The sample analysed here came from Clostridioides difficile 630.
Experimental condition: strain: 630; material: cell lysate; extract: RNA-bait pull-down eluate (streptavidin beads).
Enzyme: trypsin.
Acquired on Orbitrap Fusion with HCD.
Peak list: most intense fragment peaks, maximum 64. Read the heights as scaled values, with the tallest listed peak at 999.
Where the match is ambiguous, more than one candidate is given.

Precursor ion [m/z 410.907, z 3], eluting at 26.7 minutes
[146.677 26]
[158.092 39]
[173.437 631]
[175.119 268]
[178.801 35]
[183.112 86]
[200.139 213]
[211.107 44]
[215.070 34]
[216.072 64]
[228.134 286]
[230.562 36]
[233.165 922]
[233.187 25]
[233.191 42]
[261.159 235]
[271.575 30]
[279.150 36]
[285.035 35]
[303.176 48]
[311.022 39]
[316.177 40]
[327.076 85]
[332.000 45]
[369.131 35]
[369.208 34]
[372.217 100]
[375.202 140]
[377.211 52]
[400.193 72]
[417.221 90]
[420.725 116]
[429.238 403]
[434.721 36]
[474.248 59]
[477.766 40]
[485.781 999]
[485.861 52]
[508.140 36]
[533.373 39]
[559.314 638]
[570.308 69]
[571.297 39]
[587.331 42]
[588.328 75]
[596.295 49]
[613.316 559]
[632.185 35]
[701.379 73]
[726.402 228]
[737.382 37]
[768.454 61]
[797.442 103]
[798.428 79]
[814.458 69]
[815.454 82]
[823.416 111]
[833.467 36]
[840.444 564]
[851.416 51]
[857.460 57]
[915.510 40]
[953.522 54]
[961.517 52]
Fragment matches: 175.119 y1, 303.176 y2, 417.221 y3, 372.217 y6^2+, 429.238 y7^2+, 485.781 y8^2+, 559.314 y9^2+, 261.159 b2, 158.092 y1-NH3, 400.193 y3-NH3, 613.316 y5-NH3, 726.402 y6-NH3, 840.444 y7-NH3, 420.725 y7-NH3^2+, 953.522 y8-NH3, 233.165 a2, 200.139 int IN-CO, 228.134 int IN, 375.202 int FIN
Leading candidate: LFINIGRNQR
Reliability: confident
Molecular formula: C54H91N19O14
Bond coverage: 7 of 9
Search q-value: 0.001
Measured neutral mass: 1229.699 Da
Order not shown by the fragments: I5-R7